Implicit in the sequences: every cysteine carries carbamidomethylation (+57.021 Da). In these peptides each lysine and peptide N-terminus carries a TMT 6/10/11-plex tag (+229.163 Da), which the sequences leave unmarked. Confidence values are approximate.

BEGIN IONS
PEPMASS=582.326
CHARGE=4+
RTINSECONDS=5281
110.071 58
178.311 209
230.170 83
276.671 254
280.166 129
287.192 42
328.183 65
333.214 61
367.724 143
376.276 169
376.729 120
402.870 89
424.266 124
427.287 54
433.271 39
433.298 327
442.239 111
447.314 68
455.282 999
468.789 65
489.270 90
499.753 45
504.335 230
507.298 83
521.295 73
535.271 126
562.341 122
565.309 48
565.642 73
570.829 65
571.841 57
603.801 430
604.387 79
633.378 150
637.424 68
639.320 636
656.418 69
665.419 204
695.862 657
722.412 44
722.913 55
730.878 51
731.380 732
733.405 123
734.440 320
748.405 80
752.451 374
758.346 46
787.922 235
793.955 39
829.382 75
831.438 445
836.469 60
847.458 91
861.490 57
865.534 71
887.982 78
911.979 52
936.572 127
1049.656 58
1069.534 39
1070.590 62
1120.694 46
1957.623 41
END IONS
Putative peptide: GPAPLSLALAHADIDEAGK and a sodium ion in place of a proton (+21.982 Da), position not fixed by the fragments, probability 0.90
Peak labels: 110.071 = immonium H, 230.170 = cleaved tag, 287.192 = b1, 376.276 = y1, 402.870 = y9+++, 427.287 = a3, 433.298 = y2, 455.282 = b3, 499.753 = y7++, 504.335 = y3, 535.271 = y8++, 603.801 = y9++, 633.378 = y4, 637.424 = a5, 639.320 = y10++, 665.419 = b5, 695.862 = y11++, 731.380 = y12++, 733.405 = b13++, 734.440 = b6-H2O, 748.405 = y5, 752.451 = b6, 787.922 = y13++, 831.438 = y14++, 847.458 = b15++, 861.490 = y6, 865.534 = b7, 887.982 = y15++, 911.979 = b16++, 936.572 = b8, 1049.656 = b9, 1069.534 = y8, 1120.694 = b10

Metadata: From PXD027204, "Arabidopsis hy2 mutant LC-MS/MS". Source organism: Arabidopsis thaliana. Recorded for this sample: strain: Col-4; material: seedlings; genotype: wild type; medium: half-strength Murashige and Skoog, 1% sucrose, agar; fraction: 5. Digested with trypsin. Instrument = Orbitrap Fusion Lumos; fragmentation = HCD.